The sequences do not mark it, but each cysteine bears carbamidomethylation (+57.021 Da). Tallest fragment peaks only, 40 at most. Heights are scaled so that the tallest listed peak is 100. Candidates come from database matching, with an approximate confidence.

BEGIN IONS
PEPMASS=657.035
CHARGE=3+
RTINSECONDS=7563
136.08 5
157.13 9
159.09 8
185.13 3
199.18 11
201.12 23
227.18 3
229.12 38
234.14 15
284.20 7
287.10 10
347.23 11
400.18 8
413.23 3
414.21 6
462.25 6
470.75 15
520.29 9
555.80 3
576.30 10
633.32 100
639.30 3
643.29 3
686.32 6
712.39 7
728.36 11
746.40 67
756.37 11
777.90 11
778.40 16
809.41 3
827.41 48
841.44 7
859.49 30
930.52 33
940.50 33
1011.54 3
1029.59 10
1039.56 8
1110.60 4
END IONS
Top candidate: VEVEEGLALVALIGNDLSK (99%)
PTMs: none
Formula: C87H149N21O30
Calculated mass: 1968.0779 Da
Intensity explained: 81%
Protein: Lysine-sensitive aspartokinase 3 (lysC, P08660)
Organism: Escherichia coli
Observed mass: 1968.083 Da
Order not shown by the fragments: V1-E2, V3-G6, S18-K19
Marked peaks: 234.14 -> y(2), 347.23 -> y(3), 462.25 -> y(4), 576.30 -> y(5), 633.32 -> y(6), 746.40 -> y(7), 859.49 -> y(8), 930.52 -> y(9), 1029.59 -> y(10), 229.12 -> b(2), 643.29 -> b(6), 756.37 -> b(7), 827.41 -> b(8), 940.50 -> b(9), 1039.56 -> b(10), 1110.60 -> b(11), 201.12 -> a(2), 157.13 -> int LA-28, 185.13 -> int LA, 199.18 -> int LI-28, 227.18 -> int LI, 284.20 -> int ALV, 287.10 -> int GND, 400.18 -> int IGND

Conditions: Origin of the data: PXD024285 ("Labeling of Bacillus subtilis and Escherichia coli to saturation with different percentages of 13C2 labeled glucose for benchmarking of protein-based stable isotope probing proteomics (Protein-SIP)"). Species in the dataset: Escherichia coli and Bacillus subtilis subsp. subtilis 6051-HGW. The sample: strain: K12; material: cells; medium: M9 minimal medium with glucose; treatment: glucose-2-13C labeling; dose: 0% 13C2 glucose (natural abundance). The digestion used trypsin. Peptides were fragmented with HCD and the spectra were recorded on Q Exactive Plus.